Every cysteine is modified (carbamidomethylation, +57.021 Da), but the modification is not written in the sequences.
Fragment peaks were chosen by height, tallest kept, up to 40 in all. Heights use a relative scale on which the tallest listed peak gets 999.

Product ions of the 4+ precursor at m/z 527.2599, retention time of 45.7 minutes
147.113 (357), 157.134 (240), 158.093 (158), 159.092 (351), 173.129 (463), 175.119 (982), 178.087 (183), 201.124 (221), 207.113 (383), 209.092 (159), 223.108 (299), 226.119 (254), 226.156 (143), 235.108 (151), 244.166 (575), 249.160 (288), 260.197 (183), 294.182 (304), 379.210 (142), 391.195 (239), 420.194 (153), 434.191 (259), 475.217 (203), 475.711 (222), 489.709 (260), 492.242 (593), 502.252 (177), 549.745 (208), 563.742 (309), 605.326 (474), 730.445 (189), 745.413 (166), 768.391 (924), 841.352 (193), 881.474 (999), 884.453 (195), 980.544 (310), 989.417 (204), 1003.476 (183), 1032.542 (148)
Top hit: MQASHGETFHVLYLTTDR [highly likely, 90%]
Formula: C92H140N26O29S | Precursor error: +5.0 ppm | Explained intensity: 43% | Bonds covered: 8 of 17 | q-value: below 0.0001 | Source protein: Semaphorin-7A (SEMA7A, O75326) | Protein positions: 416-433 | Organism: Homo sapiens
Annotation:
| m/z | ion |
|---|---|
| 175.119 | y1 |
| 391.195 | y3 |
| 492.242 | y4 |
| 605.326 | y5 |
| 768.391 | y6 |
| 881.474 | y7 |
| 980.544 | y8 |
| 989.417 | b9 |
| 563.742 | b10(2+) |
| 158.093 | y1-NH3 |
| 475.217 | y4-NH3 |

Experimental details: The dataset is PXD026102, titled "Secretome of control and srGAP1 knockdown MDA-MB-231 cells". The sample analysed here came from Homo sapiens. Sample details: strain: MDA-MB-231; material: conditioned medium (secretome); health: breast cancer; time: 48 h conditioning. Cleaved with trypsin. Acquired on Q Exactive HF.